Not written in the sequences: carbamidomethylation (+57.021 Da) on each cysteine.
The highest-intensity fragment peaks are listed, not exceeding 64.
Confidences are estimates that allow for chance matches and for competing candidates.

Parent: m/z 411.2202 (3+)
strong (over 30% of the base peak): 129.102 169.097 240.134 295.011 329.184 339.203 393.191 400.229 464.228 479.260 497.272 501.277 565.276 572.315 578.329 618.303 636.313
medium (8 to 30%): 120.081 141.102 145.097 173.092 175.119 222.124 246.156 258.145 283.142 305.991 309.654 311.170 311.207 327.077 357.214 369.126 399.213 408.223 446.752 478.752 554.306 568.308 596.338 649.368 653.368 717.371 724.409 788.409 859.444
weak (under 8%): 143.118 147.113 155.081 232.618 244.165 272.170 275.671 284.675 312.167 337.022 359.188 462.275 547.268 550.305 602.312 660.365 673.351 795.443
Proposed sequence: EKPAAVATAM(ox)AR, high
PTMs: oxidation on M10
Formula: C51H90N16O17S
Mass error: -0.2 ppm
Share of listed intensity explained: 70%
Cleavages seen: 8 of 11
Organism: Homo sapiens
Residues the ladder does not order: E1-K2, P3-A5
Peak annotations:
- internal-AT-CO, 145.097
- internal-AT-H2O, 155.081
- b3-H2O++, 169.097
- internal-AT, 173.092
- y1, 175.119
- y4++, 232.618
- b2-H2O, 240.134
- y2, 246.156
- b2, 258.145
- y5++, 283.142
- y6-H2O++, 309.654
- internal-PAAV, 339.203
- y7-H2O++, 359.188
- y3, 393.191
- y4-CH4SO, 400.229
- b4-H2O, 408.223
- y4, 464.228
- y10-H2O++, 478.752
- b5-H2O, 479.260
- b5, 497.272
- y5-CH4SO, 501.277
- y5-H2O, 547.268
- y5, 565.276
- y6-CH4SO, 572.315
- b6-H2O, 578.329
- b6, 596.338
- y6-H2O, 618.303
- y6, 636.313
- b7-H2O, 649.368
- y7-H2O, 717.371
- y8-H2O, 788.409
- y9-H2O, 859.444

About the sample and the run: The material is from Homo sapiens. The enzyme used for digestion was trypsin. Precursor fragmentation: HCD.